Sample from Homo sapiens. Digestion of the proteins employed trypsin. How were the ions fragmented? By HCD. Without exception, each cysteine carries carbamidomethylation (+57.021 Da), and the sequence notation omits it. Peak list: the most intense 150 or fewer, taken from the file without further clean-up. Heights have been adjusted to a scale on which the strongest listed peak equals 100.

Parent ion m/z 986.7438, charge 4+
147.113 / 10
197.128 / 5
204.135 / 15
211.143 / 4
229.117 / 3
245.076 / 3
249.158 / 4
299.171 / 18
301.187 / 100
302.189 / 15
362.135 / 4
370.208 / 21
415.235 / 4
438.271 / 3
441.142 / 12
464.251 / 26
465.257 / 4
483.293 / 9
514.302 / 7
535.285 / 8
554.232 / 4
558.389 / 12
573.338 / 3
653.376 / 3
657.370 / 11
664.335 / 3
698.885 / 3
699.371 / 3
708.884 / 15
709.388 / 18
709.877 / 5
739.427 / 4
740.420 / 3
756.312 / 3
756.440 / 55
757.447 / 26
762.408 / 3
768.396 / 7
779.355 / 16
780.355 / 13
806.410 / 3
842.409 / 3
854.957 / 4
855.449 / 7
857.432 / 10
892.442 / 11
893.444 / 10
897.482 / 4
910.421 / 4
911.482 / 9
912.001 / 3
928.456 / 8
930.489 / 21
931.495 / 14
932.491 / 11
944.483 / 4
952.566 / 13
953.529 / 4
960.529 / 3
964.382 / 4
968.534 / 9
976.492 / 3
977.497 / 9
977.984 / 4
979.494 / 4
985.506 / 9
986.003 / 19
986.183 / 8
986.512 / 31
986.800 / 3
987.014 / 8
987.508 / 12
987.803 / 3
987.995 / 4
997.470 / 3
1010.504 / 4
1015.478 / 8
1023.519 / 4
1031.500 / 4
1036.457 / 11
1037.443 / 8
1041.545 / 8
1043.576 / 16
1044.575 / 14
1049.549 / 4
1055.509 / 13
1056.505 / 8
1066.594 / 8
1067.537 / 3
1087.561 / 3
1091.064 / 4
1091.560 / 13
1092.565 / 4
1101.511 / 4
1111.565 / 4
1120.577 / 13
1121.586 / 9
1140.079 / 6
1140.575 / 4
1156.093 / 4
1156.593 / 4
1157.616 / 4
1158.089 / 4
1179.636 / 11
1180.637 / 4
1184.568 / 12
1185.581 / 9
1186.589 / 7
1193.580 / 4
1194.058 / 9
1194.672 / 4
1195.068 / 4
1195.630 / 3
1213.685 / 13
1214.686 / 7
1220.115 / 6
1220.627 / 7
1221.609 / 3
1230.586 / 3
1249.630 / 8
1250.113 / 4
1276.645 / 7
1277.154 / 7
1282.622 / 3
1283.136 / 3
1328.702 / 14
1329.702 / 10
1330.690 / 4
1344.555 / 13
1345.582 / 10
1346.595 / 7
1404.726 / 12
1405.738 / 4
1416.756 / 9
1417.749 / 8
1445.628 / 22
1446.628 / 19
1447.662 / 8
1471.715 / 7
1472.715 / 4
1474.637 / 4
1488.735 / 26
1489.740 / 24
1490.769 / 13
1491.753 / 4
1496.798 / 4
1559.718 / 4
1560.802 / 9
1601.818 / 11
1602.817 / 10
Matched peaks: 301.187 y3 | 756.440 b7 | 464.251 y4 | 757.447 b7 isotope | 1445.628 y12 | 370.208 b7-NH3++ | 1446.628 y12 isotope | 299.171 int GQL | 779.355 y7 | 302.189 y3 isotope | 204.135 y2 | 1344.555 y11 | 952.566 b9 | 780.355 y7 isotope | 1055.509 y9 | 1184.568 y10 | 892.442 y8 | 657.370 b6 | 147.113 y1 | 893.444 y8 isotope | 1185.581 y10 isotope | 911.482 b17++ | 1056.505 y9 isotope | 535.285 y5 | 1186.589 y10 2nd isotope | 514.302 int PFGLV | 465.257 y4 isotope | 415.235 int PFGL | 1157.616 b21++ | 739.427 b7-NH3 | 1194.672 b11 | 854.957 b16++ | 664.335 y6 | 762.408 b14++
Sequence: KNPFGLVPVLENSQGQLIYESAITCEYLDEAYPGK via the M+1 peak, leaning, 75% / KNPFGLVPVLEN(+0.98)SQGQLIYESAITCEYLDEAYPGK, doubtful, 5% / KNPFGLVPVLENSQ(+0.98)GQLIYESAITCEYLDEAYPGK, doubtful, 5% / something unlisted, doubtful, 15%
Species: Homo sapiens
Observed mass: 3942.946 Da (M+1 peak)